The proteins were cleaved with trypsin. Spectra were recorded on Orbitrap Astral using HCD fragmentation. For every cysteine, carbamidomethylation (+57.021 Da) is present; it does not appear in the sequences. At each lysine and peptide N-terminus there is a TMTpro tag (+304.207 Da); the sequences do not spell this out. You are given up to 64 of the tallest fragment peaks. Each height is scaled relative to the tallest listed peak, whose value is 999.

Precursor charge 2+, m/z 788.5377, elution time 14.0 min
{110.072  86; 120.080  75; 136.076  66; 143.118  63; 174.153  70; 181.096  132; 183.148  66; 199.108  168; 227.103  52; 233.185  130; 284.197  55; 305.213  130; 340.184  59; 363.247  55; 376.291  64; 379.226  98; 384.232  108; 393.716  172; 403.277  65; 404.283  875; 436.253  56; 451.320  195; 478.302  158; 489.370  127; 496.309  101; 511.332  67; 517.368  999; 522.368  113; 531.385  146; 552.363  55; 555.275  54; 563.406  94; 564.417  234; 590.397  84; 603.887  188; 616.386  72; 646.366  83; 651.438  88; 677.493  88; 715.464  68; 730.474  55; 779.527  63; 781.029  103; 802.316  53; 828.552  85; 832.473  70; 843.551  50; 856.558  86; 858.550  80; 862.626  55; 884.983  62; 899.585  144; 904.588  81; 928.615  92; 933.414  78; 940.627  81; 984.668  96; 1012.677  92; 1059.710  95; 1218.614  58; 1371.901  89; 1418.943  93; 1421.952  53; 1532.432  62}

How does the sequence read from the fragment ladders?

The precursor m/z of 788.5377 at charge 2+ translates to a neutral mass of 1575.061 Da.

The y series goes from the C-terminus, and its starting value is water plus a proton (19.018):
y1 451.320: +432.302 = K(+304.21)
y3 677.493: +226.173 = maybe L/I + L/I
y ion 1059.710: +382.217 = an open gap
Taking the last y ion from MH+ leaves 516.36 = a gap, perhaps L/I + V, after taking off the terminal +304.21

b ions in order from the N-terminus, measured from a proton (1.007):
b1 404.283: +403.276 = V with the terminal +304.21
b2 517.368: +113.085 = L/I
b4 715.464: +198.096 = a gap, perhaps P + T
b5 828.552: +113.088 = L/I
b6 899.585: +71.033 = A
b7 1012.677: +113.092 = L/I
(MH+ - H2O) less the final b ion: 545.38 = a gap, perhaps K(+304.21) + L/I

From b 1012.677, y 451.320 and the neutral mass: 113.08 = L/I

Sequence with mass gaps: VL[gap 198.096]LALLK. L = Leu or Ile.

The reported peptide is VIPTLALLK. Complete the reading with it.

Gap 198.096 -> PT (198.100)
Whole peptide: calculated 1575.062 Da, measured 1575.061.

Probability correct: 99%
Fragment matches:
m/z 305.21: whole tag
m/z 376.29: a(1)
m/z 404.28: b(1)
m/z 451.32: y(1)
m/z 489.37: a(2)
m/z 517.37: b(2)
m/z 677.49: y(3)
m/z 715.46: b(4)
m/z 779.53: p-H2O++
m/z 828.55: b(5)
m/z 899.59: b(6)
m/z 1012.68: b(7)
m/z 1059.71: y(7)